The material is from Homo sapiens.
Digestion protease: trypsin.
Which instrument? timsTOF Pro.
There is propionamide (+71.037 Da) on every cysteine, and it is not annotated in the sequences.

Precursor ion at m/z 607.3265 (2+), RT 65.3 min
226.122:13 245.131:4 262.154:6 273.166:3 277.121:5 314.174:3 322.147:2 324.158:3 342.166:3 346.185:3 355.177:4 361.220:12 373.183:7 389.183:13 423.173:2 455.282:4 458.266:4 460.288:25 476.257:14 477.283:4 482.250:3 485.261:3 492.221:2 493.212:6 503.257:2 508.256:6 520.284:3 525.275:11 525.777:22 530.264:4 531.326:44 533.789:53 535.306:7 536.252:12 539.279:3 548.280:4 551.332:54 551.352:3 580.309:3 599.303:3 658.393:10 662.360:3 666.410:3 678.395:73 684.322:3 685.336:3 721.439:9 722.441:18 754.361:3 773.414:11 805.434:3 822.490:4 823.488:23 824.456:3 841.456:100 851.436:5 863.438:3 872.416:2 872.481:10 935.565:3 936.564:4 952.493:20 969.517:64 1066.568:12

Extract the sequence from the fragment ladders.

The neutral mass calculated from the precursor m/z 607.3265 and charge 2+ is 1212.638 Da.

Stepping through the y ions from the C-terminus, beginning from water plus a proton (19.018):
y2 262.154: +243.136 = a gap consistent with D + K, or R + S
y3 361.220: +99.066 = V
y4 460.288: +99.068 = V
y5 531.326: +71.038 = A
y6 678.395: +147.069 = F
y7 841.456: +163.061 = Y
y8 969.517: +128.061 = Q
y9 1066.568: +97.051 = P
Last y ion to MH+: 147.08 = F

Series: b; read from: N-terminus; start: a proton (1.007):
b2 245.131: +244.124 = a gap consistent with F + P, or L/I + M
b3 373.183: +128.052 = Q
b4 536.252: +163.069 = Y
b6 754.361: +218.109 = a gap consistent with A + F
b8 952.493: +198.132 = tentatively V + V
From the last b ion to the whole peptide (MH+ - H2O): 243.14 = a gap consistent with R + S

Combined: FPQYFAVV[243.136 Da]. These steps give only the mass of each gap.

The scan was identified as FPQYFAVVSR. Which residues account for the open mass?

243.136 Da is SR, whose residues add up to 243.133.
Its calculated mass is 1212.629 Da, and the precursor gives 1212.638.

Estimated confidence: 99%
Assignments: 245.131: b2 | 262.154: y2 | 355.177: b3-H2O | 361.220: y3 | 373.183: b3 | 389.183: internal-PQY | 460.288: y4 | 476.257: y8-H2O^2 | 485.261: y8^2 | 508.256: a4 | 525.275: y9-NH3^2 | 531.326: y5 | 533.789: y9^2 | 536.252: b4 | 678.395: y6 | 754.361: b6 | 841.456: y7 | 952.493: b8 | 969.517: y8 | 1066.568: y9